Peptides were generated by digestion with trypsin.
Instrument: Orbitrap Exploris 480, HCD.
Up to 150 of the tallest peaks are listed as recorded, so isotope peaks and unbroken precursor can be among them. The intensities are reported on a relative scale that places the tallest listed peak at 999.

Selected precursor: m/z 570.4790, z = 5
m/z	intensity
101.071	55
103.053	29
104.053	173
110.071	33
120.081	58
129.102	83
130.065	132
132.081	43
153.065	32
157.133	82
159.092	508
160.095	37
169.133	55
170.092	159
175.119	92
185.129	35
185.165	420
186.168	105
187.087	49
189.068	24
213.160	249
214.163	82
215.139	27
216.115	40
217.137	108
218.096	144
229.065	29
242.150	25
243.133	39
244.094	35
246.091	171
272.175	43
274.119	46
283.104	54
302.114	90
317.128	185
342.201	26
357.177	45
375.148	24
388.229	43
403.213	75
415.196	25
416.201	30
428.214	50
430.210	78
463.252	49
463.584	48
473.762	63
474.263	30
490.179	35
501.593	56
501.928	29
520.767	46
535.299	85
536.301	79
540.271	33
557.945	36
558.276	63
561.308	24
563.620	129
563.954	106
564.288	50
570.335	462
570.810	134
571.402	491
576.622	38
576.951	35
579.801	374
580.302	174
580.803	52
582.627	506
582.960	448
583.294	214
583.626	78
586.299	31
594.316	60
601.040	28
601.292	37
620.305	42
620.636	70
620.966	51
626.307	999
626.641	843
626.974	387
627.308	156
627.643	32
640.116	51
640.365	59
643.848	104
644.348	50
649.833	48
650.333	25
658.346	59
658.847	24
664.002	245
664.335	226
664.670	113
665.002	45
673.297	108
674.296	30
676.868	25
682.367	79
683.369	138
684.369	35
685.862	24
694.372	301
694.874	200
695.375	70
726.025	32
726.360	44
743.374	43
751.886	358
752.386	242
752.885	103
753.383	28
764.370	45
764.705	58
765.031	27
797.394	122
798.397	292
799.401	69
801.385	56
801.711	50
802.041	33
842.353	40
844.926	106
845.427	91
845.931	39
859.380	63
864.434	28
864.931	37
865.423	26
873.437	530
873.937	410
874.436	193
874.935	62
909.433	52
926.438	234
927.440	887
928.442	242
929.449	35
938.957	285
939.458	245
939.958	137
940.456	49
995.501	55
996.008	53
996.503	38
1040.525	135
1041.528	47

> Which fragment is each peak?
y1 175.119
y3 403.213
y4 540.271
y7++ 473.762
y9++ 579.801
y10++ 643.848
y11++ 694.372
y11+++ 463.252
y12++ 751.886
y12+++ 501.593
y13++ 844.926
y13+++ 563.620
y14++ 873.437
y14+++ 582.627
y15++ 938.957
y15+++ 626.307
y16++ 995.501
y16+++ 664.002
y17+++ 726.025
y18+++ 764.370
b2 246.091
b3 317.128
b4 430.210
b5 558.276
b6 673.297
b7 859.380
y11-NH3++ 685.862
y12-NH3++ 743.374
y14-H2O++ 864.434
y14-NH3++ 864.931
b2-NH3 229.065
b7-NH3 842.353
a2 218.096
internal-AL-CO 157.133
internal-AL 185.129
internal-MG 189.068
internal-LQ 242.150
internal-QD 244.094
internal-DW-CO 274.119
internal-DW 302.114
internal-LQD 357.177
internal-MGW 375.148
internal-DWI 415.196
internal-ALQD 428.214
internal-MGWD 490.179
Imm-Q 101.071
Imm-M 104.053
Imm-H 110.071
Imm-W 159.092
Imm-W iso1 160.095
y11+++ iso1 463.584
y7++ iso1 474.263
y12+++ iso1 501.928
y13+++ iso1 563.954
y13+++ iso2 564.288
y9++ iso1 580.302
y9++ iso2 580.803
y14+++ iso1 582.960
y14+++ iso2 583.294
y14+++ iso3 583.626
y15+++ iso1 626.641
y15+++ iso2 626.974
y15+++ iso3 627.308
y10++ iso1 644.348
y16+++ iso1 664.335
y16+++ iso2 664.670
y16+++ iso3 665.002
b6 iso1 674.296
y11++ iso1 694.874
y11++ iso2 695.375
y17+++ iso1 726.360
y12++ iso1 752.386
y12++ iso2 752.885
y12++ iso3 753.383
y18+++ iso1 764.705
y13++ iso1 845.427
y13++ iso2 845.931
y14++ iso1 873.937
y14++ iso2 874.436
y14++ iso3 874.935
y15++ iso1 939.458
y15++ iso2 939.958
y15++ iso3 940.456
y16++ iso1 996.008
y16++ iso2 996.503

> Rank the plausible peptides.
* NMALQDWIMGWDTKPDRLHHPMR (confidence 0.99)
Probable second peptide in the scan: VLEDFFNVR (2+, m/z 569.80): b2 213.160, b3 342.201, y3 388.229, y4 535.299, y5 682.367, y6 797.394, y7 926.438